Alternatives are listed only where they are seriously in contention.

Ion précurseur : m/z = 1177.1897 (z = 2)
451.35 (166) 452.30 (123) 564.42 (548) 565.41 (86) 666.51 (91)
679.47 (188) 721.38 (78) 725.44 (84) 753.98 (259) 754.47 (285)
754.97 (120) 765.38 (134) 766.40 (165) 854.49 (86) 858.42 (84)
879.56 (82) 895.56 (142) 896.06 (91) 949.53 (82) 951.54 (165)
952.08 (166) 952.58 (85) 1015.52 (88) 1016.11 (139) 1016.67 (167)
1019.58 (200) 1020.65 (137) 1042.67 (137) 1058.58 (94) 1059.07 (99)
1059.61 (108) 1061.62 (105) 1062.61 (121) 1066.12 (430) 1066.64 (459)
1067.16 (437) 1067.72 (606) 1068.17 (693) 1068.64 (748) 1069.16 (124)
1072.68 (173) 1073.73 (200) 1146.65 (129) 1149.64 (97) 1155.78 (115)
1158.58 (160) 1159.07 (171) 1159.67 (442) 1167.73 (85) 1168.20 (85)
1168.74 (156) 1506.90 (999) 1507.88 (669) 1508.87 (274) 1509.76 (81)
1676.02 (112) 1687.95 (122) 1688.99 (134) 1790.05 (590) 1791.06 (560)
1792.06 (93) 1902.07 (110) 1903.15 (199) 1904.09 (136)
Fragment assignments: 451.35 y1 | 452.30 b1 | 564.42 y2 | 565.41 y2 13C | 666.51 b3 | 679.47 y3 | 725.44 a4 | 879.56 y5 | 895.56 b11²⁺ | 951.54 y12²⁺ | 1067.72 y7 | 1167.73 b5-H2O | 1168.20 parent-H2O²⁺ | 1168.74 y8 or b5-NH3 | 1687.95 y10 | 1688.99 y10 13C | 1790.05 b11 | 1791.06 b11 13C | 1902.07 y12 | 1903.15 b12 | 1904.09 b12 13C
Hits: {"[iTRAQ8plex]-FTISK[iTRAQ8plex]TSTTVDLK[iTRAQ8plex]": "good"}
Modifications: an iTRAQ 8-plex tag on the N-terminus, an iTRAQ 8-plex tag on K5 and an iTRAQ 8-plex tag on K13; Monoisotopic mass: 2352.4032 Da; Share of listed intensity explained: 32%; Cleavages seen: 7 of 12; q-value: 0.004; Residues the ladder does not order: T2-I3, S4-T6, S7-T8, T9-V10

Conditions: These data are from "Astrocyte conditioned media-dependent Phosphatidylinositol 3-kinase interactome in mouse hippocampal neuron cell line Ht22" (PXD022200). This one is from Mus musculus. Experimental condition: strain: Ht22; material: cells; extract: PI3K p85 immunoprecipitate; mixed channels: astrocyte conditioned media x3, cell-free media x3, blocking-peptide negative control. Proteolytic enzyme: trypsin. MS instrument: Orbitrap Fusion | fragmentation: CID. Expect fragment mass errors of up to 0.5 m/z.